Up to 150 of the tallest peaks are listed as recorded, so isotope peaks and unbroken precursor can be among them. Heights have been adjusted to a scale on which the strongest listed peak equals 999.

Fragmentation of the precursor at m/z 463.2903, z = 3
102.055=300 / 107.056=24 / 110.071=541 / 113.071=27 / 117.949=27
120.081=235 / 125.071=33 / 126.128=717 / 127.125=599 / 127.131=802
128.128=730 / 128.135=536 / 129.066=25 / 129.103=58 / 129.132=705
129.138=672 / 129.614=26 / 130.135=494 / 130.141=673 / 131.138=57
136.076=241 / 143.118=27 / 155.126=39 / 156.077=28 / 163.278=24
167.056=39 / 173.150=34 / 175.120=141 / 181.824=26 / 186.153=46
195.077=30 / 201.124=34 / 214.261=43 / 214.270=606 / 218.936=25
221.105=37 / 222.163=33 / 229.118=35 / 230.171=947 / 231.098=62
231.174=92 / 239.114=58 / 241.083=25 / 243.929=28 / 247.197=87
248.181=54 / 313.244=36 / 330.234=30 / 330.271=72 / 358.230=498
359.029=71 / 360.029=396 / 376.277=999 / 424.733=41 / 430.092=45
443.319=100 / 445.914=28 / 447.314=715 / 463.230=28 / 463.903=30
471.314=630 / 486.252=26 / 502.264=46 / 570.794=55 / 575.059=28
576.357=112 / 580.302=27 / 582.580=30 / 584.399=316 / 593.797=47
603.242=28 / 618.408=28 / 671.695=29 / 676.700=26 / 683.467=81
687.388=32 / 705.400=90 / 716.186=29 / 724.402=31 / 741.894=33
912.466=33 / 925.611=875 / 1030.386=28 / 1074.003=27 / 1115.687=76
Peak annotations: 376.277 y1 | 447.314 y2 | 576.357 y3 | 705.400 y4 | 358.230 b1 | 471.314 b2 | 584.399 b3 | 683.467 b4 | 687.388 y4-H2O | 330.234 a1 | 443.319 a2 | 102.055 imm E | 230.171 intact tag | 126.128 reporter | 127.125 reporter | 127.131 reporter | 128.128 reporter | 128.135 reporter | 129.132 reporter | 129.138 reporter | 130.135 reporter | 130.141 reporter | 131.138 reporter | 231.174 intact tag isotope
Peptide: [TMT6plex]-QIIVEEAK[TMT6plex]
ID confidence: 0.99
Modifications: a TMT 6/10/11-plex tag on the N-terminus and a TMT 6/10/11-plex tag on K8
Elemental formula: C57[13C]8H112N12[15N]2O18
Calculated mass: 1386.8488 Da
Mass error: +0.2 ppm
Intensity explained: 68%
Bonds covered: 7 of 7
Measured neutral mass: 1386.849 Da

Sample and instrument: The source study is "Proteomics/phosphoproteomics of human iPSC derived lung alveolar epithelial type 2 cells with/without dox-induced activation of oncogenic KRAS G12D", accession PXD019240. Taxon: Homo sapiens. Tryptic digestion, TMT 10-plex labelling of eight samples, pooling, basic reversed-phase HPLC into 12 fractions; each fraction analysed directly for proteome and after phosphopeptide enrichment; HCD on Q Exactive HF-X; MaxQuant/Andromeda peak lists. The sample: strain: iPSC line with NKX2-1 GFP and SFTPC tdTomato reporters; material: iPSC-derived alveolar epithelial type 2 cells; genotype: doxycycline-inducible KRAS G12D in AAVS1; extract: whole proteome; tmt mix: doxycycline vs vehicle. The peptides result from digestion with trypsin. Mass spectrometer used: Q Exactive HF-X. Processing: isotope clusters collapsed and converted to charge 1; other peaks left as measured.